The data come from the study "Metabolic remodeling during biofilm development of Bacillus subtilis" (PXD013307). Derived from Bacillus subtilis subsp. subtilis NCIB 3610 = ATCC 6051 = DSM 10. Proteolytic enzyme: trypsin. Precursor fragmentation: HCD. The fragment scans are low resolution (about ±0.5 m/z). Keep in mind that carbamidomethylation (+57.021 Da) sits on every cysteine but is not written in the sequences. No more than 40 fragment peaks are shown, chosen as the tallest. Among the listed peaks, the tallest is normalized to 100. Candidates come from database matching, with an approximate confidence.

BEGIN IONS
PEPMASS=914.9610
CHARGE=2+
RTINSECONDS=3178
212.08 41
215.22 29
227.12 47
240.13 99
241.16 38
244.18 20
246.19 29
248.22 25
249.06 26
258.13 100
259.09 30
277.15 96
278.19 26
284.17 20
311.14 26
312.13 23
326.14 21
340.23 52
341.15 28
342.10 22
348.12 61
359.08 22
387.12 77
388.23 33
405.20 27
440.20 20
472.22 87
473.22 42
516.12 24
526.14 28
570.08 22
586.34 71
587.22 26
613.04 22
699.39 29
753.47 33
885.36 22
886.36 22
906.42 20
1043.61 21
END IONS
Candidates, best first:
#1 EQFEAPELWINPEVK [99%]
Precursor mass error: +1.7 ppm
Matched intensity: 37%
Bonds covered: 8 of 14
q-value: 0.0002
Order not fixed by the main ion series: E1-Q2, E4-A5, P6-L8, P12-E13, V14-K15
Fragment matches:
mz,ion
240.13,b2-H2O
246.19,y2
258.13,b2
387.12,b3-H2O
405.20,b3
472.22,y4
586.34,y5
613.04,y10++
699.39,y6
885.36,y7